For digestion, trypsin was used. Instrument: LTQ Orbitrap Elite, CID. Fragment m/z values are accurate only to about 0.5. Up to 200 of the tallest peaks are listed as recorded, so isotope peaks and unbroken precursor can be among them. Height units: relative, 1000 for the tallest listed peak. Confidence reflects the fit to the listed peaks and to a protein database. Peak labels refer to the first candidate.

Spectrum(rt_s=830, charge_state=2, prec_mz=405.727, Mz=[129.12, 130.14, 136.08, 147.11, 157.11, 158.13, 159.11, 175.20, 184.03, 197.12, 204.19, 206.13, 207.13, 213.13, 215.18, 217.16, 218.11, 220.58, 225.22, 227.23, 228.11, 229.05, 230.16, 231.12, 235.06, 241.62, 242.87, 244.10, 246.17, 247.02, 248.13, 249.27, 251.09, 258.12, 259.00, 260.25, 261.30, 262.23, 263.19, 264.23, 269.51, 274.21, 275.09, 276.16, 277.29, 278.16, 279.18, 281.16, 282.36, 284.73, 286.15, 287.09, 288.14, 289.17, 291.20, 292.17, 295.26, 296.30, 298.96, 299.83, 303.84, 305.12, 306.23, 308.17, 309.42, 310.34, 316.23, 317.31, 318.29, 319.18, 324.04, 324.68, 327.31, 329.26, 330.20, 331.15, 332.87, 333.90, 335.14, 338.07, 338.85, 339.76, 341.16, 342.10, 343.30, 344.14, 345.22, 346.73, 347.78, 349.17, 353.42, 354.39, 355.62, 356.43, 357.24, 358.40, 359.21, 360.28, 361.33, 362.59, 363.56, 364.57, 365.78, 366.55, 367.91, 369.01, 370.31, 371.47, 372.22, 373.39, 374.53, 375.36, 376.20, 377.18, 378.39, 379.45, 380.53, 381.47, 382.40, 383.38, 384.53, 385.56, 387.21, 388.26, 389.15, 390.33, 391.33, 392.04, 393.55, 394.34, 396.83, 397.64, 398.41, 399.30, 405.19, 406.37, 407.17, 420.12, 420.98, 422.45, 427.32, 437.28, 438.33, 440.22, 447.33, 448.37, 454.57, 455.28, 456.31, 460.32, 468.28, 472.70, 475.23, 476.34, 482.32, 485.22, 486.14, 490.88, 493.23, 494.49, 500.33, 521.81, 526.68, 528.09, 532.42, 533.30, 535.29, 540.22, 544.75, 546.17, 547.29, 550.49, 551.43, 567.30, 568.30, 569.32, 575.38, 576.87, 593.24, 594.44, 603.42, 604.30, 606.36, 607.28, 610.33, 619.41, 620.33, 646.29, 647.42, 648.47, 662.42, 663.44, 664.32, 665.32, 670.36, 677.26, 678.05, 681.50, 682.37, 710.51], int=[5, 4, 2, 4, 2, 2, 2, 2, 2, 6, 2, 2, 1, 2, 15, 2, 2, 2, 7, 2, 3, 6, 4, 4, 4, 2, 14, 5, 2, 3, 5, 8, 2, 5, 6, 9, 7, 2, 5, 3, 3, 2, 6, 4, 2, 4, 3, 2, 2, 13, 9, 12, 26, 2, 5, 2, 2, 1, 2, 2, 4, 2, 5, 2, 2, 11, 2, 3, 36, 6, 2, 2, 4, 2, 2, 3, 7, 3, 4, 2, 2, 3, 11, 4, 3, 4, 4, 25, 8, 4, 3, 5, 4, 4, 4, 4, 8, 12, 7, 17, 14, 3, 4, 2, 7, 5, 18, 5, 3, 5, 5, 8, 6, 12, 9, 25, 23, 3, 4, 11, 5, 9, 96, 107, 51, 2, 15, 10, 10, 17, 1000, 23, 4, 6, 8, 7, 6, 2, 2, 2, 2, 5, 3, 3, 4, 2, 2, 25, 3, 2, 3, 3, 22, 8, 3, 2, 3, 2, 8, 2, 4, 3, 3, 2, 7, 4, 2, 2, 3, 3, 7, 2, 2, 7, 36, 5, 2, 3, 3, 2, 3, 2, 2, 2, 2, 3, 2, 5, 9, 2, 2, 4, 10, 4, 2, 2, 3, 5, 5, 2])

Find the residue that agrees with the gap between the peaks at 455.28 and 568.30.
The spacing comes out at 113.02. That corresponds to leucine or isoleucine (L/I), residue mass 113.08.

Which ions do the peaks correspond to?
y3 +GNK (318.29), y4 +H (455.28), y5 +I (568.30), b4-H2O (475.23), prec-H2O²⁺ (396.83), y4 iso1 (456.31), b4-H2O iso1 (476.34), y5 iso1 (569.32)

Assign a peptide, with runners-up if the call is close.
1. ELIHGNK (prob. 0.99)

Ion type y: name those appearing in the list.
y3, y4 and y5.

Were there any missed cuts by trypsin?
Zero.

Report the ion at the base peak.
The peak at m/z 396.83 is assigned to prec-H2O²⁺, which represents the whole peptide after loss of water.

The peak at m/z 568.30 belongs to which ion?
It is y5 at m/z 568.30: the last 5 residues (IHGNK), charge 1+.